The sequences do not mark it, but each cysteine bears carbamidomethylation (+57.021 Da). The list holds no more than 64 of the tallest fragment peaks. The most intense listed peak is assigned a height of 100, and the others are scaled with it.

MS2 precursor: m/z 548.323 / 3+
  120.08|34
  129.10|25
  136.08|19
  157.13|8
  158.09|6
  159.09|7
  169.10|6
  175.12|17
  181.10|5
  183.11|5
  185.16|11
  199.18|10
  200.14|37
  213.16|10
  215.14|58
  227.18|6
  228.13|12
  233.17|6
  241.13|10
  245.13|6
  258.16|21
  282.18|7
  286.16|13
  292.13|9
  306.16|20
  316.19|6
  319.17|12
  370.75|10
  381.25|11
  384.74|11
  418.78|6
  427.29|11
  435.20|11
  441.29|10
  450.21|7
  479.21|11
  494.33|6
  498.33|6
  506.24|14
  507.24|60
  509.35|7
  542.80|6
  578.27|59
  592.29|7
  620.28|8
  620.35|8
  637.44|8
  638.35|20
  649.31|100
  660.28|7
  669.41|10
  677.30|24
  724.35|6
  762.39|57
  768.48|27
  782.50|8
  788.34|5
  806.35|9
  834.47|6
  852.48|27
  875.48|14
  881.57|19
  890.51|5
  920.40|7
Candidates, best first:
- MKKPALVILAAGMGSR (99%)
Intensity explained: 48%; Bond coverage: 9 of 15; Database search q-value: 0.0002; Protein match: Nucleotidyl transferase domain-containing protein (ANACAC_00819, B0MB92); Residues: 1-16; Residues whose order the peaks leave open: M1-L6, G14-S15
Fragment annotation: 175.12 y1; 319.17 y3; 450.21 y4; 507.24 y5; 578.27 y6; 649.31 y7; 762.39 y8; 875.48 y9; 669.41 b6; 768.48 b7; 384.74 b7++; 881.57 b8; 441.29 b8++; 158.09 y1-NH3; 245.13 y2-NH3; 169.10 internal-PA; 185.16 internal-LV-CO; 199.18 internal-IL-CO; 213.16 internal-LV; 227.18 internal-IL; 282.18 internal-PAL; 381.25 internal-PALV; 494.33 internal-PALVI
Probably mixed in: WVYQFNEGNAEMR, 3+, precursor 548.58. Ions: 286.16 b2; 306.16 y2; 435.20 y3; 506.24 y4; 620.28 y5; 677.30 y6; 724.35 b5; 806.35 y7

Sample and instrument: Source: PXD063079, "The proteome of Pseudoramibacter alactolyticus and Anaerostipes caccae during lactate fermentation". Species in the dataset: Anaerostipes caccae and Pseudoramibacter alactolyticus. Conditions of this sample: material: cells; time: mid-exponential phase. Protease: trypsin. MS/MS on Q Exactive, fragmentation by HCD.